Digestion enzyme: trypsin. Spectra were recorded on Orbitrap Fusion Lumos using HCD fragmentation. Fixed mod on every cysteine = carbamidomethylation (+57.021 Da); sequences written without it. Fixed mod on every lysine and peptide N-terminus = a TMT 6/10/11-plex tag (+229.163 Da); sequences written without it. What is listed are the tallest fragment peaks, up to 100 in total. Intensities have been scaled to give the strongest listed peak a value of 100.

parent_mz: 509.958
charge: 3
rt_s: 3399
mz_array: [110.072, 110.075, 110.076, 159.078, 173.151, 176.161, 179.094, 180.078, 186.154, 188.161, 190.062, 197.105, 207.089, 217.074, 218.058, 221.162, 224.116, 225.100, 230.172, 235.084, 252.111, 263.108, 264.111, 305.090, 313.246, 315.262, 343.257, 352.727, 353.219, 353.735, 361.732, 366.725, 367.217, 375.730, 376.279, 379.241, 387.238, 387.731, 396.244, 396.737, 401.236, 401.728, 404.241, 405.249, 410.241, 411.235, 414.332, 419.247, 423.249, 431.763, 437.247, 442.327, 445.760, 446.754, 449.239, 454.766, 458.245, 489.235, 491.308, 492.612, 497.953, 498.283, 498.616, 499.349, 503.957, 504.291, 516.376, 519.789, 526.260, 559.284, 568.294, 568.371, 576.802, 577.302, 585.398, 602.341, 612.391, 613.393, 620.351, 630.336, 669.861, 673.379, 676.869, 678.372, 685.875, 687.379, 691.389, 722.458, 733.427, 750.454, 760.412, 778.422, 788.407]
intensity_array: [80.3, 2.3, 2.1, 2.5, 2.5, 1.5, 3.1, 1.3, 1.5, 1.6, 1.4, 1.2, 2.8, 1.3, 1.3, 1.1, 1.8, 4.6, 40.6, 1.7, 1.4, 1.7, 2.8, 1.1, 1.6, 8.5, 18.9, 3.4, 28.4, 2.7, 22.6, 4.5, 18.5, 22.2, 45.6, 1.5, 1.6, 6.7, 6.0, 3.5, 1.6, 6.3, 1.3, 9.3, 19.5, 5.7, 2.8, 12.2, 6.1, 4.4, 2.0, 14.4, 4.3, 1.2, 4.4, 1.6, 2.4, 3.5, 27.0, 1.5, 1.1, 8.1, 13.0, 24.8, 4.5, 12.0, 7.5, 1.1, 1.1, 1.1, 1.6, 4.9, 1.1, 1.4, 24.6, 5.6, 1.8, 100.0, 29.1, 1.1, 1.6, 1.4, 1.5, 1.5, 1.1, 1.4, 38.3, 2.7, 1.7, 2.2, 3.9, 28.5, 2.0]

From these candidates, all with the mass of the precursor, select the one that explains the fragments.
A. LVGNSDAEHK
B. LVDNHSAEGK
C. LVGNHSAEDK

Candidate C, LVGNHSAEDK.

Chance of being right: 0.99
Fragment matches:
613.393 b4
110.072 imm H
376.279 y1
230.172 intact tag
691.389 y4
620.351 y3
778.422 y5
491.308 y2
499.349 b3
585.398 a4
375.730 b5^2
410.241 b6-H2O^2
343.257 b1
367.217 b5-NH3^2
442.327 b2
419.247 b6^2
315.262 a1
602.341 y3-H2O
225.100 internal HS
366.725 b5-H2O^2
503.957 precursor-H2O^3
449.239 y6-H2O^2
445.760 b7-H2O^2
760.412 y5-H2O
414.332 a2
207.089 internal HS-H2O
722.458 a5
159.078 internal SA
458.245 y6^2
750.454 b5
224.116 internal NH-CO
733.427 b5-NH3
454.766 b7^2
673.379 y4-H2O
252.111 internal NH
577.302 b9^2 13C
197.105 internal HS-CO
576.802 b9^2